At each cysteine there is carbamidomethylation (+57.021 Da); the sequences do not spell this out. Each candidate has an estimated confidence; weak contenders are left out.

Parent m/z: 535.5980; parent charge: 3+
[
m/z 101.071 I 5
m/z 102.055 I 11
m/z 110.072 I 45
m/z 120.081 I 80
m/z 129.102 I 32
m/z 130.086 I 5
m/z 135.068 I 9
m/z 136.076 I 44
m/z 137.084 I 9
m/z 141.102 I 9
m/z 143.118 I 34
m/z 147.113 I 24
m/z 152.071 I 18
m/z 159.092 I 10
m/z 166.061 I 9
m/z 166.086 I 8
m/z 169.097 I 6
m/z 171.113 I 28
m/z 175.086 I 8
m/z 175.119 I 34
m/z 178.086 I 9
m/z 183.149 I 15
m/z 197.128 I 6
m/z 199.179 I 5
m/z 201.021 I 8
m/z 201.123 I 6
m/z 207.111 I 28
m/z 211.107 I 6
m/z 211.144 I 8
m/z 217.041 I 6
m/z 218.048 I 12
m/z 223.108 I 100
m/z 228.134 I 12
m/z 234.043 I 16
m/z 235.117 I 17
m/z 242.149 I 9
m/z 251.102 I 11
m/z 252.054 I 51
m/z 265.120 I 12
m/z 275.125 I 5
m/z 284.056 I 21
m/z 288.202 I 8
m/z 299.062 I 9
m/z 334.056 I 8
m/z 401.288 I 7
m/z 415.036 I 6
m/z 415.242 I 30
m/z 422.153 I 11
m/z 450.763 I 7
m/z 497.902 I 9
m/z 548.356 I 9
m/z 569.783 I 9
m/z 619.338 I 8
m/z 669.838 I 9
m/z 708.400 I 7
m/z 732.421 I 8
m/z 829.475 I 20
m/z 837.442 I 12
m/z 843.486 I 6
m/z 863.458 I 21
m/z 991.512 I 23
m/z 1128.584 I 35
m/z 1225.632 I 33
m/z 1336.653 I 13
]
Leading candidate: SYEPHQEGEFILR (good, 90%)
Calculated mass: 1603.7631 Da | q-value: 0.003 | Species: Danio rerio | Termini: one end was not made by the enzyme | Order taken from the database: S1-Y2, E7-E9
Peak labels:
- imm Q, 101.071
- imm E, 102.055
- imm H, 110.072
- imm F, 120.081
- imm Y, 136.076
- y1+, 175.119
- a2+, 223.108
- int. PH, 235.117
- b2+, 251.102
- y2+, 288.202
- y3+, 401.288
- y4+, 548.356
- y7+, 863.458
- y8+, 991.512
- y9+, 1128.584
- y10+, 1225.632
- y11-H2O+, 1336.653

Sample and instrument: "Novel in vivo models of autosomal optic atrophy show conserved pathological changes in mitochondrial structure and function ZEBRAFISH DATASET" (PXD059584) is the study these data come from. The sample was sourced from Danio rerio. The sample: material: larval heads. Proteins were subjected to digestion with trypsin. Mass spectrometer used: Q Exactive. Fragments with a clear isotope pattern were recalculated as singly charged ions.